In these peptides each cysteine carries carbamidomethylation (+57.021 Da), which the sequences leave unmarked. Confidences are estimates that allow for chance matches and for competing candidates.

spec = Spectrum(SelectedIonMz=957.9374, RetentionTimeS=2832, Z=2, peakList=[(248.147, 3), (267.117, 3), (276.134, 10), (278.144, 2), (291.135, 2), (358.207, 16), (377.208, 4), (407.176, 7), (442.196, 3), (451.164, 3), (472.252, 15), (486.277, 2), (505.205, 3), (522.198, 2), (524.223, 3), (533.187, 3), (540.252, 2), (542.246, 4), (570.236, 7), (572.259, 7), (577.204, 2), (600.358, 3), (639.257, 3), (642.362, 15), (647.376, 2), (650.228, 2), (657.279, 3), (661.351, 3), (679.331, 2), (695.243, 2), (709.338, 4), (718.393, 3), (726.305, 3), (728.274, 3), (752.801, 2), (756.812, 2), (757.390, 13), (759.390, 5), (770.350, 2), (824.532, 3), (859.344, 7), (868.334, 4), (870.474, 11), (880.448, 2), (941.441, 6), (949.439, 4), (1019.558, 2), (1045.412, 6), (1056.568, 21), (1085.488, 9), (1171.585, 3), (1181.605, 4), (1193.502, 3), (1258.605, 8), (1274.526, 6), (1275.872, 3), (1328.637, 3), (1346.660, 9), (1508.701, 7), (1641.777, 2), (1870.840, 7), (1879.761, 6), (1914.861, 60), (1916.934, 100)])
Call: FQMYSSDWIDGLNPNK - very high, 99%
Modifications: none
Monoisotopic mass: 1913.8618 Da
Precursor mass error: -0.8 ppm
Bond coverage: 11 of 15
Protein's organism: Flavobacterium johnsoniae
Measured neutral mass: 1913.860 Da
Peak identities: b2 = 276.13; y3 = 358.21; b3 = 407.18; y4 = 472.25; a4 = 542.25; b4 = 570.24; b5-H2O = 639.26; y6 = 642.36; b5 = 657.28; b6-H2O = 726.31; y7 = 757.39; b7 = 859.34; y8 = 870.47; p-NH3++ = 949.44; b8 = 1045.41; y9 = 1056.57; y10 = 1171.59; y11 = 1258.61; y12-NH3 = 1328.64; y13 = 1508.70

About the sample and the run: The sample analysed here came from Flavobacterium johnsoniae. Peptides were generated by digestion with trypsin. Mass spectrometer: timsTOF Pro.